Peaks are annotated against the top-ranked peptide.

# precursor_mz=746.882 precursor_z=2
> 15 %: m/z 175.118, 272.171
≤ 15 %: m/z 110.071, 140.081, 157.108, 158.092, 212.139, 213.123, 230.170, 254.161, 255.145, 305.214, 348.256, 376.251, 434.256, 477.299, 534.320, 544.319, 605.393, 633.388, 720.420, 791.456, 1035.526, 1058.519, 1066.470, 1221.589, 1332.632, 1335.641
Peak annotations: {"272.171": "y2", "175.118": "y1", "255.145": "y2-NH3", "376.251": "b1", "534.320": "b3", "1221.589": "b10", "633.388": "b4", "254.161": "y2-H2O", "158.092": "y1-NH3", "605.393": "a4", "348.256": "a1", "720.420": "b5", "305.214": "tag ion", "477.299": "b2", "1035.526": "b8", "157.108": "y1-H2O", "791.456": "b6"}
Match: [TMTpro]-ATGVSAEDADPR (0.99)
PTMs: a TMTpro tag on the N-terminus
Molecular formula: C55[13C]7H102N16[15N]2O24
Intensity explained: 86%
Cleavages seen: 9 of 11
From protein: Oxidation resistance protein 1 (Oxr1, Q4KMM3)
Protein positions: 304-315
Measured neutral mass: 1491.749 Da

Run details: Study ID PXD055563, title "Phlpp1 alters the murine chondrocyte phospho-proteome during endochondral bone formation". Source organism: Mus musculus. Sample conditions: material: chondrocytes; extract: total protein (unenriched); fraction: 10. Peptides were produced with trypsin as the protease. Instrument used: Orbitrap Fusion Lumos.